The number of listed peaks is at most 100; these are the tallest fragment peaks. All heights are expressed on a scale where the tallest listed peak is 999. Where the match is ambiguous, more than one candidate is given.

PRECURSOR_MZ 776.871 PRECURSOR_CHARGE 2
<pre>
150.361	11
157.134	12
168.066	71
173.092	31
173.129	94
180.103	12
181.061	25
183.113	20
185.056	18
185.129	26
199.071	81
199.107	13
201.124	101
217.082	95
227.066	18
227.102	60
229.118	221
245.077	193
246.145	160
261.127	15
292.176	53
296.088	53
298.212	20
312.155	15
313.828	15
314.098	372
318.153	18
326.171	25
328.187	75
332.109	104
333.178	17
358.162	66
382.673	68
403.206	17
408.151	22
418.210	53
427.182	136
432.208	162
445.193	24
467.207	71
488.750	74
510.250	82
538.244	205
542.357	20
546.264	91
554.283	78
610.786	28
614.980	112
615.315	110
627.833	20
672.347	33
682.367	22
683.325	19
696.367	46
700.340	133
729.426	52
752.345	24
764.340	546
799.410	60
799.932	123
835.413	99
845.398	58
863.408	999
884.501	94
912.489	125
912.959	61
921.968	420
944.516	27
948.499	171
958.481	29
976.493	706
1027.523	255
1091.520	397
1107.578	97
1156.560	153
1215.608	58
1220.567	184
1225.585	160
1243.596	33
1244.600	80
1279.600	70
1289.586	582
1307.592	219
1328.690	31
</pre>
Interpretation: RYM(+15.99)APEVLDESLN (0.99)
Chemical formula: C66H105N17O24S
Calculated monoisotopic mass: 1551.7239 Da
Protein: Bone morphogenetic protein receptor type-1A (Bmpr1a, P36895)
Residues the ladder does not order: R1-M3, P5-E6, L12-N13
Matched peaks: 863.408 is b(7)+, 976.493 is b(8)+, 1289.586 is b(11)-H2O+, 764.340 is b(6)+, 1091.520 is b(9)+, 314.098 is DES-H2O internal, 1027.523 is b(9)-CH4SO+, 229.118 is y(2)-NH3+, 1307.592 is b(11)+, 538.244 is b(4)+, 245.077 is DE internal, 1220.567 is b(10)+, 948.499 is a(8)+, 432.208 is b(7)++, 246.145 is y(2)+, 1156.560 is b(10)-CH4SO+, 700.340 is b(6)-CH4SO+, 912.489 is b(8)-CH4SO+, 332.109 is DES internal, 201.124 is SL internal, 835.413 is a(7)+, 217.082 is ES internal, 173.129 is SL-CO internal, 546.264 is b(9)++, 510.250 is a(4)+, 199.071 is ES-H2O internal, 554.283 is PEVLD internal, 328.187 is VLD internal, 488.750 is b(8)++, 467.207 is b(3)+, 1279.600 is a(11)+, 382.673 is b(6)++, 358.162 is LDE internal, 799.410 is b(7)-CH4SO+, 227.102 is PE internal, 845.398 is b(7)-H2O+, 292.176 is a(2)+, 1243.596 is b(11)-CH4SO+, 958.481 is b(8)-H2O+, 610.786 is b(10)++, 326.171 is PEV internal, 445.193 is y(4)-NH3+, 183.113 is SL-H2O internal, 683.325 is PEVLDE internal, 227.066 is DE-H2O internal, 403.206 is b(3)-CH4SO+, 333.178 is y(3)+, 199.107 is PE-CO internal

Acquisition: Digestion protocol: none (no protease). Which instrument? Q Exactive.